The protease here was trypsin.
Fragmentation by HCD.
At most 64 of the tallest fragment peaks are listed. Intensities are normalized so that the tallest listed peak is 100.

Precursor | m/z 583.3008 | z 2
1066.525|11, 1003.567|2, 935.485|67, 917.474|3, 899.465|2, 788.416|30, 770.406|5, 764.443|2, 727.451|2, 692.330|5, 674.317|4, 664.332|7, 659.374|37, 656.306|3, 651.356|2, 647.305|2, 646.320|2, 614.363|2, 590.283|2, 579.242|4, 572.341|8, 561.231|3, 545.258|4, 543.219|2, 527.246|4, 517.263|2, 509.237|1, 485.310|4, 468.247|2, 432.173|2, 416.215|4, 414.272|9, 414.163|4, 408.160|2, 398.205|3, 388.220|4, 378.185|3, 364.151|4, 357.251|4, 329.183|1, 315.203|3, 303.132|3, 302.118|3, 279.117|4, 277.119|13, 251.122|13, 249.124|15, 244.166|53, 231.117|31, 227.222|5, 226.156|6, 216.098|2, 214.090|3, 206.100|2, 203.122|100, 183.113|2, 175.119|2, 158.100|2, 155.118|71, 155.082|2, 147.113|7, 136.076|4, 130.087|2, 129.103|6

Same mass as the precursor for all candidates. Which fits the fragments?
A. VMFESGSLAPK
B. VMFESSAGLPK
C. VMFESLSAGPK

Result: B, VMFESSAGLPK. A count of matched b and y ions gives 11 for A, 13 for B and 10 for C.

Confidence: almost certain, 99%
What each peak is: 147.113 y1, 244.166 y2, 357.251 y3, 414.272 y4, 485.310 y5, 572.341 y6, 659.374 y7, 788.416 y8, 935.485 y9, 468.247 y9++, 1066.525 y10, 231.117 b2, 378.185 b3, 129.103 y1-H2O, 130.087 y1-NH3, 226.156 y2-H2O, 770.406 y8-H2O, 917.474 y9-H2O, 203.122 a2, 216.098 SAG internal, 249.124 FE-CO internal, 251.122 MF-CO internal, 277.119 FE internal, 279.117 MF internal, 303.132 SSAG internal, 329.183 SAGL internal, 364.151 FES internal, 408.160 MFE internal